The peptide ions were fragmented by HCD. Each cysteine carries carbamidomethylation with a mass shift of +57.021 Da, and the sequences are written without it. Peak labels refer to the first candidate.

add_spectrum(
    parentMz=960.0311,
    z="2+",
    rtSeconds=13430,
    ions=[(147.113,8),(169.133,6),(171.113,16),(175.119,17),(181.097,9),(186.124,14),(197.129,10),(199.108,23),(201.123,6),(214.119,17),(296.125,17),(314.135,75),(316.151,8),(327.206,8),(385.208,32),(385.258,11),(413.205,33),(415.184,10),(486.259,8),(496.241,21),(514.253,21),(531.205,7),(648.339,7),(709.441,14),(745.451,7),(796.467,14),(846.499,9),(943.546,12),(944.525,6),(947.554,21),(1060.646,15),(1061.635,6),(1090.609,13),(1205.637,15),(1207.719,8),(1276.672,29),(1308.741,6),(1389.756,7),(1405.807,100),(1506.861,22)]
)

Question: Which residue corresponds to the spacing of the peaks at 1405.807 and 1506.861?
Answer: The gap comes to 101.054. The residue that fits is threonine (T), residue mass 101.048.

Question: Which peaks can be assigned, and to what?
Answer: 1405.807 (y13), 314.135 (b3), 413.205 (b4), 385.208 (a4), 199.108 (b2), 1506.861 (y14), 947.554 (y9), 514.253 (b5), 496.241 (b5-H2O), 296.125 (b3-H2O), 175.119 (y1), 171.113 (a2), 1060.646 (y10), 846.499 (y8), 181.097 (b2-H2O), 1207.719 (y11), 486.259 (a5), 316.151 (int. TDV), 745.451 (y7), 201.123 (int. VT), 1308.741 (y12)

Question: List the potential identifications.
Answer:
* PTDVTPTFLTTGVLSTLR, high, 99%